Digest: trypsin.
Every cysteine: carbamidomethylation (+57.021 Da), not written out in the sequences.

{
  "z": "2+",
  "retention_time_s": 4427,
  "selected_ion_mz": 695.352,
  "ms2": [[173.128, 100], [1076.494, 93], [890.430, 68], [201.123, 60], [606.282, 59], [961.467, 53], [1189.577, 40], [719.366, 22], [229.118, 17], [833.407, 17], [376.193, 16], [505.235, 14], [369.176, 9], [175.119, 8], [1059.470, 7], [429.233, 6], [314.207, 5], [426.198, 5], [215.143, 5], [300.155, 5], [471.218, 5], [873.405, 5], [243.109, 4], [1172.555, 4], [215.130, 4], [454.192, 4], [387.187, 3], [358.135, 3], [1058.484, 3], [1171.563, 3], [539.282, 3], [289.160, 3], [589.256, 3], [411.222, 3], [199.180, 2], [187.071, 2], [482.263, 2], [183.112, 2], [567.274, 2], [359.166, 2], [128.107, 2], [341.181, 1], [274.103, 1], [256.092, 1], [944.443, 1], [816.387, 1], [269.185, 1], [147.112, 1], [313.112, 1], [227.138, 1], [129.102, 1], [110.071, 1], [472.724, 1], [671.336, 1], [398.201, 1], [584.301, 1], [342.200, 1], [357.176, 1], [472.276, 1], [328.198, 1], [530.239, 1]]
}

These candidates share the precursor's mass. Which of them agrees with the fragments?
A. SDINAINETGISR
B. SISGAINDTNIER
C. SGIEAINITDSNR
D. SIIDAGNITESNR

D
Matched fragment ions of the b and y series: 1 for A, 3 for B, 4 for C and 15 for D.

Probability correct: 99%
What each peak is:
173.128: a(2)
175.119: y(1)
183.112: b(2)-H2O
187.071: DA internal
201.123: b(2)
229.118: ID internal
243.109: AGN internal
289.160: y(2)
300.155: IDA internal
314.207: b(3)
342.200: IID internal
357.176: IDAG internal
358.135: DAGN internal
359.166: y(3)-NH3
376.193: y(3)
411.222: b(4)-H2O
429.233: b(4)
472.724: y(9)-NH3^2
482.263: b(5)-H2O
505.235: y(4)
530.239: y(10)-NH3^2
539.282: b(6)-H2O
589.256: y(5)-NH3
606.282: y(5)
671.336: b(7)
719.366: y(6)
816.387: y(7)-NH3
833.407: y(7)
873.405: y(8)-NH3
890.430: y(8)
944.443: y(9)-NH3
961.467: y(9)
1058.484: y(10)-H2O
1059.470: y(10)-NH3
1076.494: y(10)
1171.563: y(11)-H2O
1172.555: y(11)-NH3
1189.577: y(11)